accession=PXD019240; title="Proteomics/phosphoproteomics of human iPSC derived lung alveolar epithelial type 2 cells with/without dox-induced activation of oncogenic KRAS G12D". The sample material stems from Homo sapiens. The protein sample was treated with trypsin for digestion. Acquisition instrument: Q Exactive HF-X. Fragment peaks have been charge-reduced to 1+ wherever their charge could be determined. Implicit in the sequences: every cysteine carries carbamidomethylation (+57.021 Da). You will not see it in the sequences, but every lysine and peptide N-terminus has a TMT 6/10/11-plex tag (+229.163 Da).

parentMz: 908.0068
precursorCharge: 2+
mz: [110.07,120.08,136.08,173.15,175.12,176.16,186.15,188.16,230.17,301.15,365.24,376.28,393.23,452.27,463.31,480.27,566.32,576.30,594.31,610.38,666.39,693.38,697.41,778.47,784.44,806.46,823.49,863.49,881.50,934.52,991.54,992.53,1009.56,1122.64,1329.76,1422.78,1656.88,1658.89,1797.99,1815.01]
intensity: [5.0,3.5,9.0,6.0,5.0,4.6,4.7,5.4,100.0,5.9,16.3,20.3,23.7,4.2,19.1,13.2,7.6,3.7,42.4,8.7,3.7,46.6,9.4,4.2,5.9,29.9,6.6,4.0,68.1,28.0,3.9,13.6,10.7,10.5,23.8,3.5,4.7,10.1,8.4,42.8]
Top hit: YSNVIQPSSFSK
ID confidence: 0.99
Modifications: only the fixed ones; Molecular formula: C77[13C]8H133N17[15N]2O24; Monoisotopic mass: 1813.9980 Da; Precursor mass error: +0.6 ppm; Precursor neutral mass: 1813.999 Da; Order not fixed by the main ion series: none
Matched peaks: intact tag (230.17), y6 (881.50), b4 (693.38), parent (1815.01), b3 (594.31), b5 (806.46), b6 (934.52), b1 (393.23), y1 (376.28), y2 (463.31), a1 (365.24), y7-NH3 (992.53), b2 (480.27), y7 (1009.56), y8 (1122.64), y4 (697.41), imm(Y) (136.08), y3 (610.38), a3 (566.32), internal-SNV (301.15), y5 (784.44), a2 (452.27), a5 (778.47), y6-H2O (863.49), y7-H2O (991.54), b3-H2O (576.30), y11 (1422.78), imm(F) (120.08)